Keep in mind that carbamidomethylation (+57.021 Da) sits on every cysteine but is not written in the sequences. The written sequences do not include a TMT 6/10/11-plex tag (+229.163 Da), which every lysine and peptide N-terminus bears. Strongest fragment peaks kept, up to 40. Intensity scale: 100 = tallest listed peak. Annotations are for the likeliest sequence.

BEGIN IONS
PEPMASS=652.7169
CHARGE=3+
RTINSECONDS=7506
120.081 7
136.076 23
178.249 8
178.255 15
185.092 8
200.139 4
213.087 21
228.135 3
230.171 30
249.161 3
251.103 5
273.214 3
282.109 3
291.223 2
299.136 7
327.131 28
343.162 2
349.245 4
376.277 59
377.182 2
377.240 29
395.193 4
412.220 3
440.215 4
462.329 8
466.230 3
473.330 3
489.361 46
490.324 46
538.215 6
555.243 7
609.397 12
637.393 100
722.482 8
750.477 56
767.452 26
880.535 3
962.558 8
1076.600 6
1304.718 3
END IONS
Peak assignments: y1 +K = 376.277, y2 +L = 489.361, y4 +DY = 767.452, y5 +L = 880.535, b1 +F = 377.240, b2 +L = 490.324, b3 +F = 637.393, b4 +I = 750.477, b6 +PD = 962.558, b7 +N = 1076.600, b9 +LD = 1304.718, a1 = 349.245, a2 = 462.329, a3 = 609.397, a4 = 722.482, PD-28 internal = 185.092, NL-28 internal = 200.139, PD internal = 213.087, NL internal = 228.135, PDN internal = 327.131, DNL internal = 343.162, IPDN internal = 440.215, PDNLD internal = 555.243, F immonium = 120.081, Y immonium = 136.076, cleaved tag = 230.171
ID: FLFIPDNLDYLK
P(correct): 0.99
Other possibilities: nothing close
Elemental formula: C90[13C]8H148N16[15N]2O23
Theoretical neutral mass: 1955.1174 Da
Error: +5.9 ppm
Explained intensity: 89%
Source protein: DegV family protein (Dhaf_2385, B8FTI0)
Position in protein: 158-169
Species: Desulfitobacterium hafniense
Measured neutral mass: 1955.129 Da
Stretches of unproven order: P5-D6

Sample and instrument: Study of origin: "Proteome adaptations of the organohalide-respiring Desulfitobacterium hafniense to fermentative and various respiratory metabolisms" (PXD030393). This sample is of Desulfitobacterium hafniense DCB-2 origin. Sample details: strain: DCB-2; material: cells; extract: OFF-Gel peptide fraction; fraction: 01. The proteins were cleaved with trypsin. Recorded with HCD fragmentation (instrument: Orbitrap Fusion Lumos).